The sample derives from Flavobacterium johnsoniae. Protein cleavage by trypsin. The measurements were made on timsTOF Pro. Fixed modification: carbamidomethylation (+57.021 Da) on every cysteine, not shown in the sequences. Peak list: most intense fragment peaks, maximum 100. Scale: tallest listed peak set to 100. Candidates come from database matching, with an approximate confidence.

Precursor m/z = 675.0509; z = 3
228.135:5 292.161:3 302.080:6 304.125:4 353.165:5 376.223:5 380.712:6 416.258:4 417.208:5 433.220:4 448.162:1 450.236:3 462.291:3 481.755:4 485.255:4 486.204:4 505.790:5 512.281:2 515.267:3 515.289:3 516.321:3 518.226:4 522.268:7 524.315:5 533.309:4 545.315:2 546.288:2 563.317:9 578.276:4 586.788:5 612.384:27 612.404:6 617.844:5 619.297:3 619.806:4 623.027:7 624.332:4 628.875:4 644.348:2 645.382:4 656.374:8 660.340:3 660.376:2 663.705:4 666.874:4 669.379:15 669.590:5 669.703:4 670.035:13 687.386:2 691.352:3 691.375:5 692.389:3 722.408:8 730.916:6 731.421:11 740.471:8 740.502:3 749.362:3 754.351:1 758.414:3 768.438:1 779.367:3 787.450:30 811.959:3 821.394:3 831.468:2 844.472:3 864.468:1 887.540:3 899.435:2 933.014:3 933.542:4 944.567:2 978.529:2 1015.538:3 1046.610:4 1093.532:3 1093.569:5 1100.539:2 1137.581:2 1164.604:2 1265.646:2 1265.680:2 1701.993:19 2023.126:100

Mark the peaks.
612.384 (y(5)); 740.471 (y(6)); 887.540 (y(7)); 944.567 (y(8)); 666.874 (y(12)(2+)); 730.916 (y(13)(2+)); 787.450 (y(14)(2+)); 1701.993 (y(15)); 450.236 (b(4)); 563.317 (b(5)); 691.375 (b(6)); 978.529 (b(9)); 722.408 (y(13)-NH3(2+)); 304.125 (b(3)-H2O); 545.315 (b(5)-H2O); 546.288 (b(5)-NH3); 1265.646 (b(12)-H2O); 669.379 (p-NH3(3+)); 2023.126 (p); 533.309 (YKIQ internal)

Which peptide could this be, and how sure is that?
GTYKIQVTSTGFKPIVQR (secure, 99%)

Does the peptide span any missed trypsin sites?
Uncut after K4; total 1.

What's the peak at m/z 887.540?
At m/z 887.540: y(7), corresponding to the last 7 residues (FKPIVQR), charge 1+.